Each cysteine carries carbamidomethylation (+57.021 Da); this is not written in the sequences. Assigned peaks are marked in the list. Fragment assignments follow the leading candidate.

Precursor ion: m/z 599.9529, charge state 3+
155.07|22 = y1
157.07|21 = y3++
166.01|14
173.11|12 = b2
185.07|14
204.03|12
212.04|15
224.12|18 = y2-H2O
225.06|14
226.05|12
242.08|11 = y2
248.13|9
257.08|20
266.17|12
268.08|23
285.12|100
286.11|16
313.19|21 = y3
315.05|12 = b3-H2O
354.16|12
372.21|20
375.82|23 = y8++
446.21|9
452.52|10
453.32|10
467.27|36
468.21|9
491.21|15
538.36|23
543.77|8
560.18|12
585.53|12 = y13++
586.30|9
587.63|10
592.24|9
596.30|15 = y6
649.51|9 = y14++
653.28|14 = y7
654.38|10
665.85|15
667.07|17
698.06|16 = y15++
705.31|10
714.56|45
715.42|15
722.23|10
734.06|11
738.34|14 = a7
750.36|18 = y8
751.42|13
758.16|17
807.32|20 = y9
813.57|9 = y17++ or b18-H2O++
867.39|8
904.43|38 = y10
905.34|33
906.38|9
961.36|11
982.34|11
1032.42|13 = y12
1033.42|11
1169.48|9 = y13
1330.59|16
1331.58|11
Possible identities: {"ATCAPQHGAPGPGPADASK[Label:13C(6)15N(2)]": "very high"}
Modifications: a heavy SILAC label on K19; Backbone bonds with an ion: 13 of 18; Species: Homo sapiens; Measured neutral mass: 1796.837 Da

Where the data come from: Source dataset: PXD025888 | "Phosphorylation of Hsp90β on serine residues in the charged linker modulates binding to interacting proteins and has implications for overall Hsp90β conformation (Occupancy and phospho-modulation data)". The sample derives from Homo sapiens. The mass spectrometer used for acquisition was Orbitrap Fusion. Fragment m/z values are accurate only to about 0.5.